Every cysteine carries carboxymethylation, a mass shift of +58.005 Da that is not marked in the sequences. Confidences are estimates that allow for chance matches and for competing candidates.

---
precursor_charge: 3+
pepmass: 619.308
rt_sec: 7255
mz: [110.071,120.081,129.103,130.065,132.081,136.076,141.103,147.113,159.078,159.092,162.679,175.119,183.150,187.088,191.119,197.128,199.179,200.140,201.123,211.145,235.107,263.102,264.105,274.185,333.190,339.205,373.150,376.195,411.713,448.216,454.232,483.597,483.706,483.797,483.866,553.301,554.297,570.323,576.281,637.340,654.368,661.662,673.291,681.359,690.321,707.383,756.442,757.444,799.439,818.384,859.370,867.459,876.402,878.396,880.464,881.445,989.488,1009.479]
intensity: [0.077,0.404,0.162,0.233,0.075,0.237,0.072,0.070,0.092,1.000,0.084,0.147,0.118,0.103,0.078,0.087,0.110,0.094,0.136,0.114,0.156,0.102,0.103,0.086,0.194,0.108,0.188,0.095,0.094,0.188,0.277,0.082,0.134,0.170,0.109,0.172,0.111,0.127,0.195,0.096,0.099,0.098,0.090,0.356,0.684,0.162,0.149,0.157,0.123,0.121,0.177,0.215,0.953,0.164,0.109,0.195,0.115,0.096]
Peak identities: 175.119 = y1, 333.190 = y3, 448.216 = y4, 576.281 = y5, 690.321 = y6, 876.402 = y7, 989.488 = y8, 211.145 = b2, 339.205 = b3, 454.232 = b4, 553.301 = b5, 681.359 = b6, 673.291 = y6-NH3, 859.370 = y7-NH3, 183.150 = a2, 159.078 = internal AS, 159.092 = imm W
Peptide call: PIQDVQWLWNQDASR, probability 99%
Modified residues: none | Calculated monoisotopic mass: 1854.9013 Da | Bonds covered: 12 of 14 | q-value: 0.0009 | Protein match: WD repeat-containing protein 11 (WDR11, Q9BZH6) | Location: 115-129 | Organism: Homo sapiens | Stretches of unproven order: P1-I2, A13-S14

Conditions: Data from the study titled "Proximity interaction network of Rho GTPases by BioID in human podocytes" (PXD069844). The origin of the sample is Homo sapiens. BioID proximity labelling in immortalized human podocytes with BirA-tagged RhoA, Rac1 and Cdc42 baits. Baits cover wild-type, nucleotide-free and constitutively active forms to map interactors of each nucleotide state. Recorded for this sample: material: immortalized podocytes, streptavidin pulldown; treatment: BioID bait Rac1; genotype: nucleotide-free mutant. The protease used was trypsin. The mass spectrometer was Orbitrap Fusion.